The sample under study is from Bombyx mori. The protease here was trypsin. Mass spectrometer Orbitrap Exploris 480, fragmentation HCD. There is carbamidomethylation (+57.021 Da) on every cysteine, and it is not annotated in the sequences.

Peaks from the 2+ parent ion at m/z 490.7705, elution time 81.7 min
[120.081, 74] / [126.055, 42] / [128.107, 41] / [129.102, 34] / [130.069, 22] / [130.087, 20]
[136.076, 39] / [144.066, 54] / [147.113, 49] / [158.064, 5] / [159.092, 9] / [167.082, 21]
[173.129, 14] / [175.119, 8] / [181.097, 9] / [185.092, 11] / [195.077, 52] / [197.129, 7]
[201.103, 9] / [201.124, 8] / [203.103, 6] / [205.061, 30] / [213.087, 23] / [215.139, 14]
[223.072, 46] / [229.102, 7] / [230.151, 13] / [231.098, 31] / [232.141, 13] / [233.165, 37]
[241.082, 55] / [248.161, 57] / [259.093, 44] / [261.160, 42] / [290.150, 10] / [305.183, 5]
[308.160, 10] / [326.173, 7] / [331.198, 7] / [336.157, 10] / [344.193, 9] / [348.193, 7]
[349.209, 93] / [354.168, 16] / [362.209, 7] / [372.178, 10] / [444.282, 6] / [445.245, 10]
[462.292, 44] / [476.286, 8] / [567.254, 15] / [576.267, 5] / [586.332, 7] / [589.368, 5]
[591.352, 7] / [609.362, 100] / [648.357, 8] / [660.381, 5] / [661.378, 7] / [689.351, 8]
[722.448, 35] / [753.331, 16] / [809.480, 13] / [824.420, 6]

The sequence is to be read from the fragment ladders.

Charge 2+ and m/z 490.7705 put the neutral mass of the precursor at 979.526 Da.

y fragments, read from the C-terminus, starting with one water and one proton (19.018):
y1 147.113: +128.095 = K
y2 248.161: +101.048 = T
y3 349.209: +101.048 = T
y4 462.292: +113.083 = L/I
y5 609.362: +147.070 = F
y6 722.448: +113.086 = L/I
y7 809.480: +87.032 = S
Subtract the last y ion from the whole peptide (MH+): 171.05 = a gap that could be G + N

b ions in order from the N-terminus, measured from a proton (1.007):
b2 259.093: +258.086 = maybe E + E
b3 372.178: +113.085 = L/I

Combined: (171.05 Da)SLFLTTK. These steps give only the mass of each gap. Each L may be isoleucine.

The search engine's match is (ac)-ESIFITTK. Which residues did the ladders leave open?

(ac)-E accounts for the 171.05 gap (calc. 171.053).
Peptide mass: 979.523 Da (calculated).

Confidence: 90%
Assigned peaks:
120.081 Imm-F
129.102 y1-H2O
130.087 y1-NH3
144.066 a1
147.113 y1
173.129 int SI-CO
185.092 int TT-H2O
197.129 int IT-H2O
201.124 int SI
203.103 int TT
215.139 int IT
230.151 y2-H2O
231.098 a2
233.165 int IF-CO
241.082 b2-H2O
248.161 y2
259.093 b2
261.160 int IF
305.183 y5²⁺
331.198 y3-H2O
348.193 int SIF
349.209 y3
354.168 b3-H2O
362.209 int FIT
372.178 b3
444.282 y4-H2O
462.292 y4
591.352 y5-H2O
609.362 y5
722.448 y6
809.480 y7